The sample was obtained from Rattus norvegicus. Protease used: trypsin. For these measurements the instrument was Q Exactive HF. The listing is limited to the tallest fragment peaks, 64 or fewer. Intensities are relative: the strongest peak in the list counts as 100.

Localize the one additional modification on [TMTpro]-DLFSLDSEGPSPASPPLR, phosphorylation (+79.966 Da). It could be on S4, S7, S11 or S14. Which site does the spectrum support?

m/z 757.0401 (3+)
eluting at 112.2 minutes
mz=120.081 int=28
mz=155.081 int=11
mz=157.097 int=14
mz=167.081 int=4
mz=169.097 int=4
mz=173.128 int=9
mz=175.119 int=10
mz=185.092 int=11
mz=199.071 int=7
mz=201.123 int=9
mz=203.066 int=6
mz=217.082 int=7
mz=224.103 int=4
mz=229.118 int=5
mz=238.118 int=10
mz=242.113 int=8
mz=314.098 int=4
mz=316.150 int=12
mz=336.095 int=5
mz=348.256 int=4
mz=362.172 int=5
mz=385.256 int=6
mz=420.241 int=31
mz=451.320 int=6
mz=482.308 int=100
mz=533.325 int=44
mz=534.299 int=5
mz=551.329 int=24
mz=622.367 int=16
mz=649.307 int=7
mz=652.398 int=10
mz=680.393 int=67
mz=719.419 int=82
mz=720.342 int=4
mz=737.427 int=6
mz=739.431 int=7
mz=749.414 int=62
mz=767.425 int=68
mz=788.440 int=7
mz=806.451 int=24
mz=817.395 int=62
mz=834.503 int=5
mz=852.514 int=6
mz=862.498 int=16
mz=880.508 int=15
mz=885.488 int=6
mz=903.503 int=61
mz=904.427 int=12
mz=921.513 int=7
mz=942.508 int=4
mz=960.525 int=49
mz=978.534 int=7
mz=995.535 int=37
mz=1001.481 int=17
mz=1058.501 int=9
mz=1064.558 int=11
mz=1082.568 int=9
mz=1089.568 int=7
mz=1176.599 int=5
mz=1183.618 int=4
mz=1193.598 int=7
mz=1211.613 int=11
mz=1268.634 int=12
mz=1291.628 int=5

S14, not S11, is consistent with y5 at 649.307, y6 at 720.342 and y7 at 817.395. For y7 at 817.395, y8 at 904.427 and y9 at 1001.481, S14 gives a match and placement on S7 gives none. ion(s): b4 at 767.425, y7 at 817.395 and b6 at 995.535 | fits: S14 | does not fit: S4. S14 carries the modification: [TMTpro]-DLFSLDSEGPSPAS[Phospho]PPLR.

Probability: 0.99
Fragment matches: 120.081 is imm F, 155.081 is internal GP, 157.097 is internal PS-CO, 167.081 is internal PS-H2O, 169.097 is internal PA, 173.128 is internal SL-CO, 175.119 is y1, 185.092 is internal PS, 199.071 is internal SE-H2O, 201.123 is internal SL, 203.066 is internal DS, 217.082 is internal SE, 224.103 is internal GPS-H2O, 229.118 is internal LD, 242.113 is internal GPS, 316.150 is y5-H2O^2+, 336.095 is internal PAS[Phospho], 385.256 is y3, 420.241 is b1, 482.308 is y4, 533.325 is b2, 551.329 is y5-H3PO4, 622.367 is y6-H3PO4, 649.307 is y5, 652.398 is a3, 680.393 is b3, 719.419 is y7-H3PO4, 720.342 is y6, 739.431 is a4, 749.414 is b4-H2O, 767.425 is b4, 806.451 is y8-H3PO4, 817.395 is y7, 852.514 is a5, 862.498 is b5-H2O, 880.508 is b5, 903.503 is y9-H3PO4, 904.427 is y8, 960.525 is y10-H3PO4, 995.535 is b6, 1001.481 is y9, 1058.501 is y10, 1064.558 is b7-H2O, 1082.568 is b7, 1089.568 is y11-H3PO4, 1176.599 is y12-H3PO4, 1183.618 is a8, 1193.598 is b8-H2O, 1211.613 is b8, 1268.634 is b9, 1291.628 is y13-H3PO4